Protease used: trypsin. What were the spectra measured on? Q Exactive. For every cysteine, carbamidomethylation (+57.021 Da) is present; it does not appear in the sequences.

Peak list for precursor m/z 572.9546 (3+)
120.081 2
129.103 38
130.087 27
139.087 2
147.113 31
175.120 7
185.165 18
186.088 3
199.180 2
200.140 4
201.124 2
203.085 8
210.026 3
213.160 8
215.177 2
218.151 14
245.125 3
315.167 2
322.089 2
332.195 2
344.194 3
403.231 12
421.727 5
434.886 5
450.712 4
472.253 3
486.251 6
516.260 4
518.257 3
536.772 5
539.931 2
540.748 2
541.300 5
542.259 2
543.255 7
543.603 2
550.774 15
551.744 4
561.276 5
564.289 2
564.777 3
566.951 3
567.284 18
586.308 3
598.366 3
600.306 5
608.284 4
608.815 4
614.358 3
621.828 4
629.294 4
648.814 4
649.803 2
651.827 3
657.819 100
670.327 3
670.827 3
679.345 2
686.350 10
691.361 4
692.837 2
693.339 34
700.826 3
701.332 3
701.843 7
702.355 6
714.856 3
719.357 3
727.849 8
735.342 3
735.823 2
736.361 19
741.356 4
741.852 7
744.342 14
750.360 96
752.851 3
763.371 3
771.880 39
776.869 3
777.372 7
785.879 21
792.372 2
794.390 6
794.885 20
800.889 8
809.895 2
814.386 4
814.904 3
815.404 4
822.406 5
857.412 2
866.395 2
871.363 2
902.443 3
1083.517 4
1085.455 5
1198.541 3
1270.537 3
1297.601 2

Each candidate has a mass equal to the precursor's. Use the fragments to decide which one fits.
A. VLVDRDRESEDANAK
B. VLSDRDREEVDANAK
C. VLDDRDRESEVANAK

B
Matches among the b and y ions: 12 for A, 18 for B and 11 for C.

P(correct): 99%
Fragment assignments: 129.103 is y1-H2O; 130.087 is y1-NH3; 147.113 is y1; 185.165 is a2; 186.088 is int. AN; 200.140 is y2-H2O; 201.124 is y2-NH3; 213.160 is b2; 218.151 is y2; 315.167 is y3-NH3; 332.195 is y3; 403.231 is y4; 421.727 is b7^2; 472.253 is int. LSDR; 486.251 is b8^2; 516.260 is y9^2; 518.257 is y5; 539.931 is y14^3; 542.259 is b9-NH3^2; 550.774 is b9^2; 566.951 is p-H2O^3; 567.284 is p-NH3^3; 600.306 is b10^2; 648.814 is b11-H2O^2; 651.827 is y11^2; 657.819 is b11^2; 686.350 is b6; 693.339 is b12^2; 700.826 is y12-NH3^2; 701.332 is y12-NH3^2 isotope; 741.356 is b13-H2O^2; 741.852 is b13-NH3^2; 744.342 is y13-NH3^2; 750.360 is b13^2; 752.851 is y13^2; 776.869 is b14-H2O^2; 777.372 is b14-NH3^2; 785.879 is b14^2; 800.889 is y14-NH3^2; 1083.517 is b9-NH3; 1297.601 is b11-NH3